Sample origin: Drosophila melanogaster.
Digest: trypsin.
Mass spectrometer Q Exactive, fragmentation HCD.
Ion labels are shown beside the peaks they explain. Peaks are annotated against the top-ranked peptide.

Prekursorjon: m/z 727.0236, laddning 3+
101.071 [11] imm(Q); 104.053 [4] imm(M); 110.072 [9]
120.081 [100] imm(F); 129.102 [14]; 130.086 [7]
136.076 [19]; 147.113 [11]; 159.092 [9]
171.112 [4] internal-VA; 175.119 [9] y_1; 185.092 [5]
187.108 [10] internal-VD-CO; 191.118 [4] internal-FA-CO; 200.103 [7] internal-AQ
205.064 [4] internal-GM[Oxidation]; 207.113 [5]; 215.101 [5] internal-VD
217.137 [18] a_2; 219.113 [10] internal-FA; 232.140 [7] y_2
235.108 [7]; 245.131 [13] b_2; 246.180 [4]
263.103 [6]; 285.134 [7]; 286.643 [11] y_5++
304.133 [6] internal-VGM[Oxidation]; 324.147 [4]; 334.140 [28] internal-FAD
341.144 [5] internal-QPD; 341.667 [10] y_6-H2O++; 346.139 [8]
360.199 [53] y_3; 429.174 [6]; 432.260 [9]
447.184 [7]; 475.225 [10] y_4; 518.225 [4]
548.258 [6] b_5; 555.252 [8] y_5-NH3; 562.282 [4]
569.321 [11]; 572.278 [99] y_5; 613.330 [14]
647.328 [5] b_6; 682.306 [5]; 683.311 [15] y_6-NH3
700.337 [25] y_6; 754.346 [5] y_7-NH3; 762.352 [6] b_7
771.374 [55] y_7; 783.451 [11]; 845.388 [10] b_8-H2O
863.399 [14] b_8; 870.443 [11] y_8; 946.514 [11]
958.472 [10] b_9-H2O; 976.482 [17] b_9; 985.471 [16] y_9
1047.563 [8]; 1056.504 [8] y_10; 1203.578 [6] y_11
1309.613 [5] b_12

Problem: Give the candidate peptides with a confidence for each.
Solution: MLVGM[Oxidation]VDTIFADVAQPDQGR (very high)